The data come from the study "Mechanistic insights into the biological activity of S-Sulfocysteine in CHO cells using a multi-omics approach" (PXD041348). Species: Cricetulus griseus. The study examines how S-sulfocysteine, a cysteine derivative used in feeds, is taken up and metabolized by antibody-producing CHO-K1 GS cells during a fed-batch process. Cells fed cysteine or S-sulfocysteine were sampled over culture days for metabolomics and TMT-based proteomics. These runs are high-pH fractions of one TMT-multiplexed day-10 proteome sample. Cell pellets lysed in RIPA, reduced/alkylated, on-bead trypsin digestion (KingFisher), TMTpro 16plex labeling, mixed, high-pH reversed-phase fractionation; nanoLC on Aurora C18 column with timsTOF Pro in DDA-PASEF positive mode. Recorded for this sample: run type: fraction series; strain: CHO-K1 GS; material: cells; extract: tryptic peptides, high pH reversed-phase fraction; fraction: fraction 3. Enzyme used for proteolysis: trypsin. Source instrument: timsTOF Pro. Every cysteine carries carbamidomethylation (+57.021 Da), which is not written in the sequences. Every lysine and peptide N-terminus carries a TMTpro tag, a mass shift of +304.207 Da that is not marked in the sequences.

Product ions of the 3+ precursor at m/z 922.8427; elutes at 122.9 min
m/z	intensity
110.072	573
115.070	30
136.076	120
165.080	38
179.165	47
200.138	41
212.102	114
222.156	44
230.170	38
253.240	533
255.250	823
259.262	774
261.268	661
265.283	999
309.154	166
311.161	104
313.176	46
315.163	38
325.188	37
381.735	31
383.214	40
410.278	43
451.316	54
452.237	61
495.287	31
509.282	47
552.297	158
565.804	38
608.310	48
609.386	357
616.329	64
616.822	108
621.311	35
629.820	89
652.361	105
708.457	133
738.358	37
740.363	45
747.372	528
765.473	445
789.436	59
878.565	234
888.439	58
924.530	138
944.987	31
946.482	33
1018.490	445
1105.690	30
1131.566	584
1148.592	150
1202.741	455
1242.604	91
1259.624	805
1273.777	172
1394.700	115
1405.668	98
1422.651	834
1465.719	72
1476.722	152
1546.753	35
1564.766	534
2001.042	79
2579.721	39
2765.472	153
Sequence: FAEHNDLQYAAPGGLIGVGTK
Certainty: 0.99
Lower-ranked matches: n/a
Mods: only the fixed ones
Chemical formula: C113[13C]14H198N28[15N]4O36
Precursor error: +2.4 ppm
Intensity explained: 49%
Bonds covered: 15 of 20
Neutral mass: 2765.506 Da
Order not fixed by the main ion series: F1-E3, Y9-A10, G19-T20
Peaks accounted for:
- y(1), 451.32
- y(3), 609.39
- y(4), 708.46
- y(5), 765.47
- y(6), 878.57
- y(9), 1105.69
- y(10), 1202.74
- y(11), 1273.78
- b(3), 652.36
- b(4), 789.44
- b(5)(2+), 452.24
- b(6), 1018.49
- b(7), 1131.57
- b(8), 1259.62
- b(10)(2+), 747.37
- b(11), 1564.77
- b(14)(2+), 888.44
- b(15)(2+), 944.99
- b(8)-NH3, 1242.60
- b(8)-H2O(2+), 621.31
- b(9)-NH3, 1405.67
- b(10)-NH3, 1476.72
- b(10)-H2O(2+), 738.36
- b(11)-H2O, 1546.75
- internal PGG, 212.10
- internal GVGT, 315.16
- internal PGGL, 325.19
- H immonium, 110.07
- Y immonium, 136.08